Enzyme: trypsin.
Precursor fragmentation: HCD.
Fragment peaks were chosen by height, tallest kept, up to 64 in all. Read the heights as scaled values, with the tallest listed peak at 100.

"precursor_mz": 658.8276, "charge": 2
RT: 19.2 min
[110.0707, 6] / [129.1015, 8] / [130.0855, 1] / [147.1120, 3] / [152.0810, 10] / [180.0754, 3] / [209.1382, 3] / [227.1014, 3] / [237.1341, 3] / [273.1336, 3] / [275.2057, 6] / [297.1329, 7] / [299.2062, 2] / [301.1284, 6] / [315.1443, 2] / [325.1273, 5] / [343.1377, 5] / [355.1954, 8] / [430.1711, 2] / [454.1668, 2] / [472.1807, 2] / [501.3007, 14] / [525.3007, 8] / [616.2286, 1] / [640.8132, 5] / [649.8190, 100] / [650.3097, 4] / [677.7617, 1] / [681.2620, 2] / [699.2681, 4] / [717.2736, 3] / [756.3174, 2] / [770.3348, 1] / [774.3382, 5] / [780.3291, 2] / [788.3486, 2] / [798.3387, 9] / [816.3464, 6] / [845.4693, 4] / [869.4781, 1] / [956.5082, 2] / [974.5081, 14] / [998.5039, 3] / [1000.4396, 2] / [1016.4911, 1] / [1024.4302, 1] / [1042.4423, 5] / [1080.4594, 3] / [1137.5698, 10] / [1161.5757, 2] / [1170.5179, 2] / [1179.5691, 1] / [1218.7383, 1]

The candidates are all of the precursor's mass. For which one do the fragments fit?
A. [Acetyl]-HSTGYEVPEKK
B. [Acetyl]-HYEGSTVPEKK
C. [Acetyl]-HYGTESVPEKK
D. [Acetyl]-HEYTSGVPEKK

It is B, [Acetyl]-HYEGSTVPEKK. The number of matched b and y ions is 8 for A, 13 for B, 10 for C and 10 for D.

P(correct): 99%
Fragment annotation:
- 147.1120: y1+
- 275.2057: y2+
- 501.3007: y4+
- 845.4693: y8+
- 974.5081: y9+
- 1137.5698: y10+
- 180.0754: b1+
- 343.1377: b2+
- 472.1807: b3+
- 616.2286: b5+
- 717.2736: b6+
- 816.3464: b7+
- 1042.4423: b9+
- 129.1015: y1-H2O+
- 130.0855: y1-NH3+
- 325.1273: b2-H2O+
- 454.1668: b3-H2O+
- 699.2681: b6-H2O+
- 798.3387: b7-H2O+
- 1024.4302: b9-H2O+
- 152.0810: a1+
- 315.1443: a2+
- 788.3486: a7+
- 649.8190: precursor-H2O++
- 650.3097: precursor-NH3++
- 227.1014: int. PE
- 355.1954: int. PEK
- 110.0707: immonium H